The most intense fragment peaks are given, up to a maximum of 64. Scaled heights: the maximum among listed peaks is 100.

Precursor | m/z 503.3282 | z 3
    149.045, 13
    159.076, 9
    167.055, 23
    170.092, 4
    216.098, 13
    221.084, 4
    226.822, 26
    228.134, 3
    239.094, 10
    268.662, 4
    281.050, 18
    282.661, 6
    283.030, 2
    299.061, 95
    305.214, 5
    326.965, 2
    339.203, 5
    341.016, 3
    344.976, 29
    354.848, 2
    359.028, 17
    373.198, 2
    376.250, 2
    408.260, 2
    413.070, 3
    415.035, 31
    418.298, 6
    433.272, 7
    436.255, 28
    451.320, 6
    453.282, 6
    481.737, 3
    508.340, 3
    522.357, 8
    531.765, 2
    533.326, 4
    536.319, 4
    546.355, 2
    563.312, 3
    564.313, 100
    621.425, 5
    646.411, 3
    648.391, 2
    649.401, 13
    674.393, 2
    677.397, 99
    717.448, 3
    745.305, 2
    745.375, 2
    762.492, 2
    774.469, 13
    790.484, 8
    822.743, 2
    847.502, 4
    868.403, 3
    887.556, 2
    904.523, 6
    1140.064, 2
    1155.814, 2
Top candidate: [TMTpro]-DLLAGIVAK[TMTpro]
Estimated probability: 85%
Lower-ranked matches: something unlisted, probability 15%
Precursor neutral mass: 1506.963 Da
Fragment ions: 305.214 tag ion | 451.320 y1+ | 522.357 y2+ | 533.326 b2+ | 621.425 y3+ | 646.411 b3+ | 717.448 b4+ | 774.469 b5+ | 887.556 b6+

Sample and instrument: Digestion enzyme: trypsin. Spectra from Orbitrap Fusion Lumos.